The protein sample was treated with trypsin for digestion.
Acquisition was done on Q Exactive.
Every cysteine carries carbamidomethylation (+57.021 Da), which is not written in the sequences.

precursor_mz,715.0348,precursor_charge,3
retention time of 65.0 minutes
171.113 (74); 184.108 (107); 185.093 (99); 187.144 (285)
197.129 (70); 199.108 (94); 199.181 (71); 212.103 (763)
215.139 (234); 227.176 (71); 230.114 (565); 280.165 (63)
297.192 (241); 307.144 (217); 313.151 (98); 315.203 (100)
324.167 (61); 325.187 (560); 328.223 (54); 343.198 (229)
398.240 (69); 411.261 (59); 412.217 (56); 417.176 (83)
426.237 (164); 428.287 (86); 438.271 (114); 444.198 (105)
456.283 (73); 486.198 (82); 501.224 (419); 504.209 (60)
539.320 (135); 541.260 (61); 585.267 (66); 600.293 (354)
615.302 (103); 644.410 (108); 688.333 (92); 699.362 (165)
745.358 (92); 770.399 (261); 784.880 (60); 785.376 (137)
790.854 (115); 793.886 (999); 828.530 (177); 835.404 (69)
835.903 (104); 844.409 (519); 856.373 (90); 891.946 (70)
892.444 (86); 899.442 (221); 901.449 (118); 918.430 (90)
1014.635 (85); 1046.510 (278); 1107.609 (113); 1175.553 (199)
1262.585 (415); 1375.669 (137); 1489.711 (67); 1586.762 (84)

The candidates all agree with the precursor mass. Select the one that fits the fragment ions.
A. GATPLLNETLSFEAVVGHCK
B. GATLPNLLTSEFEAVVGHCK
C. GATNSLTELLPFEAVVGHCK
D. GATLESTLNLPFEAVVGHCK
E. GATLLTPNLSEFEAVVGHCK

The peptide is GATLLTPNLSEFEAVVGHCK (E). How many b and y ions does each candidate match? 9 for A, 12 for B, 9 for C, 10 for D and 20 for E.

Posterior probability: 99%
Ions assigned: y(14)^2 at 793.886; b(3)-18 at 212.103; b(3) at 230.114; b(4)-18 at 325.187; y(15)^2 at 844.409; y(4) at 501.224; y(11) at 1262.585; y(5) at 600.293; int. TL-28 at 187.144; y(9) at 1046.510; y(7) at 770.399; int. TL at 215.139; b(4) at 343.198; y(8) at 899.442; y(2) at 307.144; y(10) at 1175.553; y(6) at 699.362; int. LTPN at 426.237; y(14)-17^2 at 785.376; y(12) at 1375.669; b(6)-18 at 539.320; b(5)-18 at 438.271; y(3) at 444.198; y(15)-17^2 at 835.903; a(4) at 315.203; int. TPN at 313.151; int. TP at 199.108; y(12)^2 at 688.333; y(13)^2 at 745.358; y(16)-17^2 at 892.444; a(5) at 428.287; y(14) at 1586.762; int. AV at 171.113; b(5) at 456.283; int. LL at 227.176; int. LL-28 at 199.181; int. TL-18 at 197.129; y(16)-18^2 at 891.946; y(15)-18^2 at 835.404; y(13) at 1489.711; int. PNLSE at 541.260; y(14)-18^2 at 784.880; int. PNLS at 412.217; int. TLL at 328.223